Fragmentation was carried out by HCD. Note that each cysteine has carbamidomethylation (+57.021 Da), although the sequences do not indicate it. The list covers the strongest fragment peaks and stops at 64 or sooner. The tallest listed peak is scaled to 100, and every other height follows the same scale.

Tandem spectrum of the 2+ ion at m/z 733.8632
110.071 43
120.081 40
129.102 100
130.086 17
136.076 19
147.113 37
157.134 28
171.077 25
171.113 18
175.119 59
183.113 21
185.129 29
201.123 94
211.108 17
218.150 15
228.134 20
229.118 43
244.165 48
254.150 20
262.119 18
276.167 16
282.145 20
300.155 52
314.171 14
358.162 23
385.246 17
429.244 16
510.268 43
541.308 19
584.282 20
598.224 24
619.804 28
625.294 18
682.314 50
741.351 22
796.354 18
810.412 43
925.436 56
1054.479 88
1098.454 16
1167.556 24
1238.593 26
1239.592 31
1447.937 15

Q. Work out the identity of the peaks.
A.
ion	m/z
immonium F	120.081
AL-CO internal	157.134
VA internal	171.113
y1	175.119
AL internal	185.129
a2	201.123
b2-H2O	211.108
b2	229.118
b3-H2O	282.145
b3	300.155
ALE internal	314.171
LED internal	358.162
y4	510.268
y10++	584.282
y11++	619.804
y5	625.294
y6	682.314
y7	810.412
y8	925.436
y9	1054.479
y10	1167.556
y11	1238.593
y11 isotope	1239.592

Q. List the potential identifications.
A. EVALEDKGDSTFR, probability 0.99

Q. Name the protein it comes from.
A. Filamin-C (FLNC, Q14315), residues 425 to 437.

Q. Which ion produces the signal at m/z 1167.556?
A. The peak at m/z 1167.556 comes from y10, that is, the last 10 residues (LEDKGDSTFR), charge 1+.

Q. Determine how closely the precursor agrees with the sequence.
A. We calculate m/z 733.8597, so the error is +4.7 ppm.

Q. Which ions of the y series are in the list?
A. y1, y4, y5, y6, y7, y8, y9, y10 and y11.